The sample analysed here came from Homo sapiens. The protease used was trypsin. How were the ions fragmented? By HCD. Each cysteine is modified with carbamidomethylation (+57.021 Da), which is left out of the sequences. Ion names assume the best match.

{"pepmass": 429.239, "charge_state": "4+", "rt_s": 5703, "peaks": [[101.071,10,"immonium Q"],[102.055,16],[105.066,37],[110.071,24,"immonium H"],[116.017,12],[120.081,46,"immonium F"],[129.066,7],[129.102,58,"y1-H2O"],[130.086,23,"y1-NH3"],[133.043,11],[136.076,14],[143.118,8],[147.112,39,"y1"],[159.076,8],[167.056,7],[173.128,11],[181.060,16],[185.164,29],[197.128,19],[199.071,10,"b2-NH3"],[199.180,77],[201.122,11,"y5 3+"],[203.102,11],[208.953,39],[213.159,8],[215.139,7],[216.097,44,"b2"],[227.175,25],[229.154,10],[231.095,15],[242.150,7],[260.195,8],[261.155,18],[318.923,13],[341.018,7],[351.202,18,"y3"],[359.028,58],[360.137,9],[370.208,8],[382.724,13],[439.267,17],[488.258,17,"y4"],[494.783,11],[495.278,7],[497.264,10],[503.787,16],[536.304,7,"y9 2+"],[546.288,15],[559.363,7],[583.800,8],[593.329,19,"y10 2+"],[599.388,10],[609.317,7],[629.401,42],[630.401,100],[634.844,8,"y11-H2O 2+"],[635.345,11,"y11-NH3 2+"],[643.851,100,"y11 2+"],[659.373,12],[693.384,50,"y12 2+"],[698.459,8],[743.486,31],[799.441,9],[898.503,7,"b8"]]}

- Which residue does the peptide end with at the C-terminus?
  It is lysine (K).

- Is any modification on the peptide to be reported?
  The answer is no.

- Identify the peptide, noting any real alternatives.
  SQIVTNVRNTIHGFK, 0.99

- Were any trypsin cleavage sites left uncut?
  Missed cleavages: 1; C-terminal to R8.

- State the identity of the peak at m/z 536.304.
  That peak, m/z 536.304, is y9 2+: the last 9 residues (VRNTIHGFK), charge 2+.

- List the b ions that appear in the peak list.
  b2 and b8.

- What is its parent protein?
  Heat shock 70 kDa protein 4L (HSPA4L, O95757), residues 54 to 68.